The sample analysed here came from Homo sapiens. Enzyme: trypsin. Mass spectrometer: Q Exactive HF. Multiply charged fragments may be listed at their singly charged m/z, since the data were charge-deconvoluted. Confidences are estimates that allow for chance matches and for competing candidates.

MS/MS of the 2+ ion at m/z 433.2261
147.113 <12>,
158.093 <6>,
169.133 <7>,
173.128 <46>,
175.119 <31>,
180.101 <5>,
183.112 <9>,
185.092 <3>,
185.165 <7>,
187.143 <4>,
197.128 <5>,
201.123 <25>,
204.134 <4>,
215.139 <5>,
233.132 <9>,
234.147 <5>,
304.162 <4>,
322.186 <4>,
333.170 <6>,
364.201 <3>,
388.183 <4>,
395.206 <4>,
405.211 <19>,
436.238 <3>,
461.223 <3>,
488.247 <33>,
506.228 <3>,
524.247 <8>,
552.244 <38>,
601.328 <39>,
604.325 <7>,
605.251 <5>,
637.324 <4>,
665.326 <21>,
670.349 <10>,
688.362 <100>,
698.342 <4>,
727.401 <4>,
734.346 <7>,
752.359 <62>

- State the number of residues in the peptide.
  Its length is 7 residues.

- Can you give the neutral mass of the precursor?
  It comes to 864.438 Da, via (m/z − 1.00728) × 2.

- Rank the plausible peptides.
  1. ISIM[+15.9949]TER (0.99)

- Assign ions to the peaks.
  - 688.362: y6-CH4SO
- 752.359: y6
- 173.128: a2
- 601.328: y5-CH4SO
- 552.244: y4
- 488.247: y4-CH4SO
- 175.119: y1
- 201.123: b2
- 665.326: y5
- 405.211: y3
- 183.112: b2-H2O
- 734.346: y6-H2O
- 333.170: y5 2+
- 158.093: y1-NH3
- 388.183: y3-NH3
- 304.162: y2

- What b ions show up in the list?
  b2.

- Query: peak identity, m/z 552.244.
  mz=552.244; ion=y4; description=the last 4 residues (MTER), charge 1+